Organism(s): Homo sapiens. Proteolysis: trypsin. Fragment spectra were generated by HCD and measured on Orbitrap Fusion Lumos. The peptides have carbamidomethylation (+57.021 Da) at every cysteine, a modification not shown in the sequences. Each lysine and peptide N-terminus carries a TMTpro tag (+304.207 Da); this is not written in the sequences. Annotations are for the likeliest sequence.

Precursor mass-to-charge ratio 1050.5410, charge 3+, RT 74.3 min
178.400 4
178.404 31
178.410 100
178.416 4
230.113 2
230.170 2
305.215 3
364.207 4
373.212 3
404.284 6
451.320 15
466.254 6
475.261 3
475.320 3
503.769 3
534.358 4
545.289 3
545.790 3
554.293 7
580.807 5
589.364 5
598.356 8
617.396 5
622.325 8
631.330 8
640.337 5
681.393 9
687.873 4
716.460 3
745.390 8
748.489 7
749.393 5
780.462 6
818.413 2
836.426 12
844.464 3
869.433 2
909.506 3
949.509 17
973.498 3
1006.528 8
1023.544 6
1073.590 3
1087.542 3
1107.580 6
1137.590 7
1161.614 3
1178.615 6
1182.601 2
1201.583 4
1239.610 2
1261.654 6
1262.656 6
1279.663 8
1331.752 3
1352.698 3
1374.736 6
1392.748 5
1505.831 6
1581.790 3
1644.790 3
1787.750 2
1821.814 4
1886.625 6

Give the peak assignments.
451.320 = y1+, 598.356 = y2+, 745.390 = y3+, 844.464 = y4+, 973.498 = y5+, 1087.542 = y6+, 1201.583 = y7+, 1644.790 = y11+, 404.284 = b1+, 475.320 = b2+, 589.364 = b3+, 749.393 = b4+, 836.426 = b5+, 949.509 = b6+, 1006.528 = b7+, 1107.580 = b8+, 1178.615 = b9+, 1279.663 = b10+, 1392.748 = b11+, 1505.831 = b12+, 534.358 = y2-CH4SO+, 681.393 = y3-CH4SO+, 780.462 = y4-CH4SO+, 909.506 = y5-CH4SO+, 1023.544 = y6-CH4SO+, 1137.590 = y7-CH4SO+, 818.413 = b5-H2O+, 1261.654 = b10-H2O+, 1374.736 = b11-H2O+, 230.113 = int(GTA), 305.215 = tag ion, 1262.656 = b10-H2O+ iso1

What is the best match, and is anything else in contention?
VANCSLGTATIISENLNNEVM(ox)M(ox)K - very high, 99%

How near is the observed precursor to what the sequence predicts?
Expected m/z 1050.5427; deviation -1.6 ppm.